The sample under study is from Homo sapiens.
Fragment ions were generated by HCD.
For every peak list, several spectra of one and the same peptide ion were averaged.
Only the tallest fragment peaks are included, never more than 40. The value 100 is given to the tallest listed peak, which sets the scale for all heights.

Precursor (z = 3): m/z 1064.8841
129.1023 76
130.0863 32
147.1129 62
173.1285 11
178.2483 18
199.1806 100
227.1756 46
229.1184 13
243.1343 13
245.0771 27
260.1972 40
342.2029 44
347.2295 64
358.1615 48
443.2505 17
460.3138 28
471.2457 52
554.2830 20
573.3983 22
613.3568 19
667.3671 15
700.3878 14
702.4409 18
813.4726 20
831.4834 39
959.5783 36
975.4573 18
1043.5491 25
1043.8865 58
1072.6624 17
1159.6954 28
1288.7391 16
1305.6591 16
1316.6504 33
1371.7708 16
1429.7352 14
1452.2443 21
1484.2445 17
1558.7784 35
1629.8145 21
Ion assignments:
147.1129,y(1) +K
260.1972,y(2) +L
347.2295,y(3) +S
460.3138,y(4) +L
573.3983,y(5) +L
702.4409,y(6) +E
831.4834,y(7) +E
959.5783,y(8) +K
1072.6624,y(9) +L
1159.6954,y(10) +S
1288.7391,y(11) +E
227.1756,b(2) +IL
342.2029,b(3) +D
471.2457,b(4) +E
1316.6504,b(11)
1429.7352,b(12) +L
1558.7784,b(13) +E
1629.8145,b(14) +A
129.1023,y(1)-H2O
130.0863,y(1)-NH3
813.4726,y(7)-H2O
1371.7708,y(12)-CH4SO
667.3671,b(6)-H2O
199.1806,a(2)
443.2505,a(4)
1043.5491,prec-CH4SO³⁺
229.1184,internal-LD
243.1343,internal-EL
245.0771,internal-DE
358.1615,internal-LDE
1043.8865,prec-CH4SO³⁺+i
Peptide call: ILDELTLC[Carbamidomethyl]RSDLEAQM[Oxidation]ESLKEELLSLK [0.99]
Elemental formula: C136H234N34O49S2
Monoisotopic mass: 3191.6305 Da
Residues whose order the peaks leave open: L5-D11, Q15-M16